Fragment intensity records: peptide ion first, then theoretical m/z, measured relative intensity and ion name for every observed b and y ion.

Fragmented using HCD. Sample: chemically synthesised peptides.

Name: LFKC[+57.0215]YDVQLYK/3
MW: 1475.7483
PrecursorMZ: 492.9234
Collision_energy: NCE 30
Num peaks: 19
147.113 46 y1
261.160 14 b2
310.176 33 y2
325.697 6 y5++
414.191 21 b6++
423.260 32 y3
463.726 5 b7++
527.755 5 b8++
549.285 6 b4
551.319 40 y4
608.805 81 y9++
650.387 26 y5
682.339 100 y10++
765.414 15 y6
827.376 24 b6
926.444 6 b7
928.477 12 y7
1054.503 4 b8
1088.508 32 y8

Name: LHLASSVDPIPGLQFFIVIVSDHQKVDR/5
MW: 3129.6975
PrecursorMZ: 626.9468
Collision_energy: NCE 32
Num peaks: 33
175.119 13 y1
251.150 12 b2
364.234 11 b3
391.717 12 y6++
412.219 9 b8++
435.271 6 b4
460.745 26 b9++
492.746 8 y8++
517.309 5 y4
522.303 5 b5
542.281 22 y9++
598.823 23 y10++
609.336 13 b6
645.368 4 y5
648.357 37 y11++
700.053 100 y18+++
704.899 13 y12++
708.404 9 b7
778.433 12 y13++
782.427 7 y6
823.431 53 b8
851.967 19 y14++
897.454 4 y7
915.997 10 y15++
920.484 9 b9
972.539 6 y16++
984.486 11 y8
1001.049 9 y17++
1033.568 8 b10
1049.576 8 y18++
1083.554 12 y9
1196.638 8 y10
1295.707 5 y11

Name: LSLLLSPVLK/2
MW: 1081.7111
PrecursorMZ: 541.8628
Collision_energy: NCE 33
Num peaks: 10
147.113 36 y1
201.123 60 b2
260.197 28 y2
314.207 31 b3
456.318 38 y4
543.350 40 y5
656.434 100 y6
769.518 71 y7
882.602 41 y8
969.634 26 y9